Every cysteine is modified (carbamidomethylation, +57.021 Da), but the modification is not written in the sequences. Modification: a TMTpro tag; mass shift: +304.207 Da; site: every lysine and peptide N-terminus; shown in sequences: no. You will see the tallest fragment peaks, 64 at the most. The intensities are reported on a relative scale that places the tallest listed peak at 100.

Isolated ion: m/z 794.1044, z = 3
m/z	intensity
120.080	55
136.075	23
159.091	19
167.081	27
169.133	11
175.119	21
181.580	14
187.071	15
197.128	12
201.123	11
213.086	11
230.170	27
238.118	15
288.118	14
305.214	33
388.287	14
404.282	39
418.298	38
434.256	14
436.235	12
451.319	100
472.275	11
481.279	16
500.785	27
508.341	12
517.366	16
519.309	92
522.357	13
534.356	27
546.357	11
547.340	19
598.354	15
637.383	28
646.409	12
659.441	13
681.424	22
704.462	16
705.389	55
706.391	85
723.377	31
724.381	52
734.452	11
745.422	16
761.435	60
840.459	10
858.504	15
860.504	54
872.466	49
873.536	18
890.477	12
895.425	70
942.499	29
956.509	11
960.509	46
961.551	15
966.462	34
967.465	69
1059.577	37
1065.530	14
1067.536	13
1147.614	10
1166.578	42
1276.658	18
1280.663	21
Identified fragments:
451.32 → y1
761.44 → b4
120.08 → imm(F)
860.50 → b5
404.28 → b1
305.21 → whole tag
534.36 → y2-CH4SO
681.42 → y3-CH4SO
1276.66 → b9
745.42 → y3
517.37 → b2
858.50 → y4
598.35 → y2
961.55 → b6
288.12 → internal-TGE
646.41 → b3
1147.61 → b8
Top hit: VLEDVTGEEFVLFM(ox)K
ID confidence: confident
Also possible: n/a
Modifications: oxidation on M14
Calculated mass: 2379.2893 Da
Explained intensity: 29%
Bonds covered: 12 of 14
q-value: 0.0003
Protein: Apoptosis inhibitor 5 (Api5, O35841)
Position in protein: 182-196
Species: Mus musculus
Precursor neutral mass: 2379.291 Da
Order not shown by the fragments: G7-E8, F10-V11

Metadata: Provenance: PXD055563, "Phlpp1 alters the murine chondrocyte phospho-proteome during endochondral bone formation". This one is from Mus musculus. Digestion protease: trypsin. Instrument used: Orbitrap Fusion Lumos.